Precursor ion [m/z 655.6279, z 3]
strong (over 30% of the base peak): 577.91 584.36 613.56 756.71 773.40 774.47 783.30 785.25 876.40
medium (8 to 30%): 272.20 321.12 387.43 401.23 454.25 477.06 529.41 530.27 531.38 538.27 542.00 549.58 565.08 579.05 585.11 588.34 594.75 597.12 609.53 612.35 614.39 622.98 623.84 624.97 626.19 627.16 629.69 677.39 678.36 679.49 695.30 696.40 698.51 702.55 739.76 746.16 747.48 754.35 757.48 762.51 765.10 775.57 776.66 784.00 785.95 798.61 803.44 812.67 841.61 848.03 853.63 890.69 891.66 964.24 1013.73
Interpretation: [Gln->pyro-Glu]-QPGMGPGSPVSDVDQEEPR
Confidence in the match: 99%
PTMs: cyclisation to pyroglutamate on the N-terminus; Chemical formula: C81H125N23O32S; Explained intensity: 26%; Protein match: Phospholipid phosphatase-related protein type 3 (Plppr3, Q7TPB0); Stretches of unproven order: Q1-M4, P6-G7, P9-V13, D14-Q15, P18-R19
Fragment matches:
y2 272.20
y3 401.23
b5 454.25
y4 530.27
y12++ 679.49
b8 695.30
y14++ 756.71
y6 773.40
y6 isotope 774.47
b16++ 783.30
y15++ 785.25

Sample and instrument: The study's record names Mus musculus and Rattus norvegicus. Multi-epitope affinity purifications with many antibodies against synaptic proteins, using solubilized mouse brain membranes, were analysed by label-free MS to map trans-synaptic protein networks; IgG and target-knockout APs serve as negative controls. Knockdown of the tetraspanin T178B in cultured neurons tested its role in the Neurexin-T178-PTPR core module. Experimental condition: material: brain membrane fraction; treatment: affinity purification with anti-NRX1-3; method: Orbitrap Elite, CID top10. The proteins were cleaved with trypsin. The fragmentation method was CID. Fragments were measured at unit resolution, so match them within 0.5 m/z.